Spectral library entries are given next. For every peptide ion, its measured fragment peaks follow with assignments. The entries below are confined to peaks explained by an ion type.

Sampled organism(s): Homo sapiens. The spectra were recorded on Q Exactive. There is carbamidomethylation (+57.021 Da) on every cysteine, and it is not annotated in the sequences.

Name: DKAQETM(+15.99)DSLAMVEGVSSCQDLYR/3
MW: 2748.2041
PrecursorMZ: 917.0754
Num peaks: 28
229.1169 97 internal VE
244.1283 67 b2
286.1382 145 internal VEG
338.1805 182 y2
360.1569 65 internal MVE
451.2640 174 y3
554.2532 84 b5-H2O
559.2438 132 b10-H2O(2+)
566.2911 136 y4
568.2530 79 b10(2+)
595.2578 90 b11-NH3(2+)
603.7668 284 b11(2+)
669.2899 139 b12(2+)
694.3489 104 y5
718.8236 70 b13(2+)
854.3804 288 y6
941.4069 430 y7
1010.4283 78 y8-H2O
1022.4092 61 b9
1028.4415 999 y8
1127.5123 170 y9
1135.4951 113 b10
1184.5310 587 y10
1188.5072 60 b11-H2O
1206.5232 376 b11
1313.5747 457 y11
1337.5659 249 b12
1412.6350 177 y12
Match probability: 99%

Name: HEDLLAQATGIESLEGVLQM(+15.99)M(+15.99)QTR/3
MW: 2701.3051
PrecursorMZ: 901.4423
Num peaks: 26
243.1331 336 internal IE
276.1655 396 y2
470.2258 321 y7(2+)
495.2188 385 b4
509.7508 829 b10-H2O(2+)
551.2611 321 y4
608.3035 508 b5
634.2990 351 y5-CH4SO
674.3261 305 b13-H2O(2+)
679.3400 649 b6
698.2973 448 y5
762.3597 455 y6-CH4SO
807.3941 573 b7
826.3552 739 y6
875.4393 514 y7-CH4SO
878.4324 520 b8
939.4338 956 y7
979.4766 452 b9
1031.5189 533 y9-CH4SO
1036.5116 739 b10
1095.5280 999 y9
1149.5807 498 b11
1160.5631 375 y10-CH4SO
1224.5753 563 y10
1278.6184 339 b12
1348.6614 340 b13-NH3
Match probability: 99%

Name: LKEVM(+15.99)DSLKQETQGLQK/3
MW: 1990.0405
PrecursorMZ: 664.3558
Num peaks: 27
147.1120 179 y1
242.1865 509 b2
258.1431 166 y2-NH3
275.1706 204 y2
371.2274 233 b3
445.2772 181 y4
457.2386 159 y8-H2O(2+)
530.2992 126 y9(2+)
626.6603 726 y16(3+)
643.0176 175 parent-CH4SO(3+)
658.6793 224 parent-NH3(3+)
659.3411 154 b11(2+)
674.3821 332 y6
729.3820 132 y13-CH4SO(2+)
761.3872 316 y13(2+)
778.9115 202 y14-CH4SO(2+)
802.4080 153 b14(2+)
803.4245 439 y7
810.9156 417 y14(2+)
843.4373 716 y15-CH4SO(2+)
866.4338 279 y15-H2O(2+)
875.4355 999 y15(2+)
914.4586 236 b8-H2O
931.4760 383 y8
939.4843 295 y16(2+)
1059.5742 156 y9
1060.5730 160 b9
Match probability: 99%

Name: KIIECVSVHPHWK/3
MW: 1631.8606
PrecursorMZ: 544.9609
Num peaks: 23
129.1024 999 y1-H2O
130.0855 71 y1-NH3
133.0430 81 Imm-C(cam)
147.1128 129 y1
159.0915 125 Imm-W
242.1851 69 b2
333.1924 268 y2
352.6842 75 y5(2+)
403.1651 95 internal IEC
470.2509 137 y3
539.2891 114 parent-NH3(3+)
567.3043 502 y4
575.2847 124 y9(2+)
630.8000 101 y10-H2O(2+)
639.8051 116 y10(2+)
644.3451 92 b5
696.3480 219 y11(2+)
704.3647 94 y5
752.8871 121 y12(2+)
890.4635 221 y7
929.5147 72 b8
989.5314 71 y8
1149.5527 89 y9
Match probability: 99%